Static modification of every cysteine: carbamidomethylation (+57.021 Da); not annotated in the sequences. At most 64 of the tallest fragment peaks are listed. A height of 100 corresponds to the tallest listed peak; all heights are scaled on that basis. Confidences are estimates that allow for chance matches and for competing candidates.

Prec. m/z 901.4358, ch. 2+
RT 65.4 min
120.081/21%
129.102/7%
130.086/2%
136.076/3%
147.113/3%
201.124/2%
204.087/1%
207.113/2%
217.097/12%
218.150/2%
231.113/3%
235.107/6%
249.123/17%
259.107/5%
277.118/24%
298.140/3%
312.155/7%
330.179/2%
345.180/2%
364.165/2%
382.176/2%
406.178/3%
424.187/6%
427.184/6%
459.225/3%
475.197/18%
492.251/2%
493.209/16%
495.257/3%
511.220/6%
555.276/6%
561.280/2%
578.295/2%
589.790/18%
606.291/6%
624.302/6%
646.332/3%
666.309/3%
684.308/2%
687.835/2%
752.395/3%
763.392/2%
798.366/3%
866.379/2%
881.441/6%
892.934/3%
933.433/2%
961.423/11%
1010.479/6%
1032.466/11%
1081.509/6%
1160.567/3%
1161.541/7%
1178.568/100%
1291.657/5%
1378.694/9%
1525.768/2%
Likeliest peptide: EFFSLPAEEKENYAK [99%]
PTMs: none; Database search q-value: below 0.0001; From protein: 2-oxoglutarate-dependent dioxygenase 2 (16DOX, Q40131); Organism: Solanum lycopersicum; Neutral mass: 1800.857 Da; Stretches of unproven order: E1-F2, N12-Y13
Fragment annotation: b10 (1178.568); b2 (277.118); Imm-F (120.081); b10++ (589.790); a2 (249.123); b4-H2O (493.209); internal FS-H2O (217.097); b9-H2O (1032.466); y12 (1378.694); b10-NH3 (1161.541); y1-H2O (129.102); internal FS (235.107); internal PAEE (427.184); b5-H2O (606.291); y9 (1081.509); b4 (511.220); b3 (424.187); internal PAEEK (555.276); b5 (624.302); y7 (881.441); y8 (1010.479); y11 (1291.657); b2-H2O (259.107); y1 (147.113); Imm-Y (136.076); y6 (752.395); b3-H2O (406.178); p-NH3++ (892.934); y4 (495.257); b10-H2O (1160.567); y11++ (646.332); internal PAE (298.140); y2 (218.150); internal FFS-H2O (364.165); internal FS-CO (207.113); y13 (1525.768); internal FFS (382.176); y1-NH3 (130.086); y2-NH3 (201.124)

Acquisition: The sample was obtained from Solanum lycopersicum. Sample details: strain: Micro-Tom; material: stamens from 10 mm floral buds. Protease for the digest: trypsin. The experiment used Q Exactive as its mass spectrometer.